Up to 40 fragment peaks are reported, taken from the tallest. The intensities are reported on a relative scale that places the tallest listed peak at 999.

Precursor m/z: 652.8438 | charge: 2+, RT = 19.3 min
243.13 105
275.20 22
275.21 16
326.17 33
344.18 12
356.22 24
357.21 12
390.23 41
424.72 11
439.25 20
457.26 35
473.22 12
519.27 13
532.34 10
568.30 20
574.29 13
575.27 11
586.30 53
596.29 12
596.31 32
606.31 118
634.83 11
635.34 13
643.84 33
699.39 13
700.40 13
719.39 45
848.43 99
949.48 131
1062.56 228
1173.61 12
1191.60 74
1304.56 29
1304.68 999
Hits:
1. IEITEISEDKK (tentative, 50%)
2. IEITELSEDKK (tentative, 50%)
Peaks accounted for, taking the likeliest candidate: 1304.68: precursor, 1062.56: y9, 949.48: y8, 606.31: y5, 243.13: b2, 848.43: y7, 1191.60: y10, 586.30: b5, 719.39: y6, 390.23: y3, 457.26: b4, 326.17: int(EIT-H2O), 643.84: precursor-H2O++, 596.31: y10++, 356.22: b3, 568.30: b5-H2O, 439.25: b4-H2O, 275.21: y2, 519.27: y4, 699.39: b6, 1173.61: y10-H2O, 344.18: int(EIT), 424.72: y7++

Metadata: Digest: trypsin.